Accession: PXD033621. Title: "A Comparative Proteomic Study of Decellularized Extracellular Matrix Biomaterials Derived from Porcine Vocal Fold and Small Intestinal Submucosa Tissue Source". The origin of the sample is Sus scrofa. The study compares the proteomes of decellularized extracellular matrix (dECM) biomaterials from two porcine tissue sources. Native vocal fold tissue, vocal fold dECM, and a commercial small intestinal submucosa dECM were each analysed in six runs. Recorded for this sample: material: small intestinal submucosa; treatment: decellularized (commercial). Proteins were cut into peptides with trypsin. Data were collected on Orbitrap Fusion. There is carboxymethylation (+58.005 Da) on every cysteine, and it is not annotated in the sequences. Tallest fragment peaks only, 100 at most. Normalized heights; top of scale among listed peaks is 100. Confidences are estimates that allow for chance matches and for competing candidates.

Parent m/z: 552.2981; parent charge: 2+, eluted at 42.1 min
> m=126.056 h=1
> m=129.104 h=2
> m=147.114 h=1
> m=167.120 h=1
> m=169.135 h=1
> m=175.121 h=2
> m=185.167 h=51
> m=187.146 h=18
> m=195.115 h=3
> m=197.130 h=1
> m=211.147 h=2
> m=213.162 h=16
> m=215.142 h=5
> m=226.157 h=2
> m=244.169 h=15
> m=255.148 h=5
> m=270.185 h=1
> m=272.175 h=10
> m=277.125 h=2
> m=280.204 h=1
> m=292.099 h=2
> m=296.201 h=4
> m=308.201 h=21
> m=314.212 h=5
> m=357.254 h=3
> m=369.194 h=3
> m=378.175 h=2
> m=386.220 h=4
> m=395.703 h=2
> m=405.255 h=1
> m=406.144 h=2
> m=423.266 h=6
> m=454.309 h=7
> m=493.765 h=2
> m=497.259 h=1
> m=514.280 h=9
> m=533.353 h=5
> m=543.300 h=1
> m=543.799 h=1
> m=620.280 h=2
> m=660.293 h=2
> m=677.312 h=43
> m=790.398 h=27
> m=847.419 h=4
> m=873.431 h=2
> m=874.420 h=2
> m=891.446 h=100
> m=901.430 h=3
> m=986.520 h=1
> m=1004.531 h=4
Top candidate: VITIM(diox)QNPR
Estimated confidence: 90%
Not ruled out: none
Modified residues: dioxidation on M5 | Chemical formula: C46H82N14O15S | Theoretical neutral mass: 1102.5805 Da | Share of listed intensity explained: 79% | Backbone bonds with an ion: 8 of 8 | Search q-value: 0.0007 | Species: Sus scrofa | Order not shown by the fragments: none
Peak annotations:
| m/z | ion |
|---|---|
| 175.121 | y_1 |
| 185.167 | a_2 |
| 187.146 | internal IT-CO |
| 197.130 | internal IT-H2O |
| 213.162 | b_2 |
| 215.142 | internal IT |
| 255.148 | y_2-NH3 |
| 272.175 | y_2 |
| 277.125 | internal IM(diox) |
| 292.099 | internal M(diox)Q |
| 296.201 | b_3-H2O |
| 314.212 | b_3 |
| 369.194 | y_3-NH3 |
| 378.175 | internal TIM(diox) |
| 386.220 | y_3 |
| 395.703 | y_6++ |
| 406.144 | internal M(diox)QN |
| 493.765 | y_8-H2O++ |
| 514.280 | y_4 |
| 543.300 | p-H2O++ |
| 543.799 | p-H2O++ isotope |
| 677.312 | y_5 |
| 790.398 | y_6 |
| 873.431 | y_7-H2O |
| 874.420 | y_7-NH3 |
| 891.446 | y_7 |
| 986.520 | y_8-H2O |
| 1004.531 | y_8 |